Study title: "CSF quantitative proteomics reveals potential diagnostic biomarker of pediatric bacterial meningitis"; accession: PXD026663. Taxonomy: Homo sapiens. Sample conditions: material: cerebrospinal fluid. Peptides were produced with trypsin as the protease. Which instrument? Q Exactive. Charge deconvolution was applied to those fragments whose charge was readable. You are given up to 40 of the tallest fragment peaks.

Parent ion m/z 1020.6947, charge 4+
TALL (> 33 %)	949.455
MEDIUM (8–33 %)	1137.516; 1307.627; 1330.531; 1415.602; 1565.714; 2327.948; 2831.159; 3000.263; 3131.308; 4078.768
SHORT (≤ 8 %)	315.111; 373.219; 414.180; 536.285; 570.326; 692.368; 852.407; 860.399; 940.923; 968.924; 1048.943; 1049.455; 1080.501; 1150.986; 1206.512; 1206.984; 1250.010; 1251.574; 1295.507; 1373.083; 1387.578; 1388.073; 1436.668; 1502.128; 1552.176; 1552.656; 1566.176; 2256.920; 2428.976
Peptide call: C[+39.9949]RPPVGC[+57.0215]EELVREPGC[+57.0215]GC[+57.0215]C[+57.0215]ATC[+57.0215]ALGLGMPC[+57.0215]GVYTPR - weak, 60%
Explained peaks:
mz,ion
315.111,internal PGC[+57.0215]
373.219,y3
414.180,internal PVGC[+57.0215]
536.285,y4
692.368,y6
852.407,y7
860.399,b15++
949.455,y8
968.924,b17++
1048.943,b18++
1080.501,y9
1137.516,y10
1307.627,y12
1330.531,b23++
1415.602,b25++
1436.668,b12
1565.714,b13
1566.176,b28++
2256.920,b19
2327.948,b20
2428.976,b21
3000.263,b27
3131.308,b28